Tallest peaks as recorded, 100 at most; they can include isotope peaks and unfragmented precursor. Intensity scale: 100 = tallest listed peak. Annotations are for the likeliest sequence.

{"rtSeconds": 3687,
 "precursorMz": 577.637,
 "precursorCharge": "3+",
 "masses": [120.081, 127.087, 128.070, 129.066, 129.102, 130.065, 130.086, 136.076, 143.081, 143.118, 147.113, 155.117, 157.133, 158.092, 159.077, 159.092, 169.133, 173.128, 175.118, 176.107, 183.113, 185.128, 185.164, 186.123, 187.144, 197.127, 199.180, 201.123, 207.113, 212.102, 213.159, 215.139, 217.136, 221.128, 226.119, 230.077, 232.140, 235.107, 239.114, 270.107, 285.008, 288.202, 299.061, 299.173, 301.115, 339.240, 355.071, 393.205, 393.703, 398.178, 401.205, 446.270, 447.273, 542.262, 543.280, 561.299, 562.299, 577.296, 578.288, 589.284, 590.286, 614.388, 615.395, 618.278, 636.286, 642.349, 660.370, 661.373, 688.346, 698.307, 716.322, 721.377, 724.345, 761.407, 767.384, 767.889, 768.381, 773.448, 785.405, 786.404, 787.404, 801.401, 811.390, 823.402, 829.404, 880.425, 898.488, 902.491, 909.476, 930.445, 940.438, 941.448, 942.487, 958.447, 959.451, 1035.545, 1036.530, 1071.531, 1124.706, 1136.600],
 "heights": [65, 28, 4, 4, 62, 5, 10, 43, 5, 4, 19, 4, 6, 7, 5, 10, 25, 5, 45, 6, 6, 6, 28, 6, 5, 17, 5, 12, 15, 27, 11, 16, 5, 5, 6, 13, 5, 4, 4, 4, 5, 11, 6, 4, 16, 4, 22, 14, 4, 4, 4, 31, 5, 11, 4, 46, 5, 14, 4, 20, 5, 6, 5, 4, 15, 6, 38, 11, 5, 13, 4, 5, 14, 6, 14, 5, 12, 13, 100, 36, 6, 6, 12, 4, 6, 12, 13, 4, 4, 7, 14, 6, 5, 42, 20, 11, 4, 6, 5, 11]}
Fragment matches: 175.118 = y(1) +R, 446.270 = y(4) +TAV, 561.299 = y(5) +D, 660.370 = y(6) +V, 773.448 = y(7) +I, 902.491 = y(8) +E, 716.322 = b(6), 829.404 = b(7) +L, 958.447 = b(8) +E, 1071.531 = b(9) +I, 158.092 = y(1)-NH3, 543.280 = y(5)-H2O, 642.349 = y(6)-H2O, 698.307 = b(6)-H2O, 811.390 = b(7)-H2O, 940.438 = b(8)-H2O, 215.139 = a(2), 447.273 = y(4) 13C, 562.299 = y(5) 13C, 661.373 = y(6) 13C, 941.448 = b(8)-H2O 13C, 959.451 = b(8) 13C
Best hit: ELDRDSLEIVDTAVR (confidence 99%)
Mods: none | Formula: C72H123N21O28 | Matched intensity: 27% | Bonds covered: 7 of 14 | Organism: Dreissena polymorpha

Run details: The specimen is from Dreissena polymorpha. Proteolysis was carried out with trypsin. Instrument of acquisition: Q Exactive.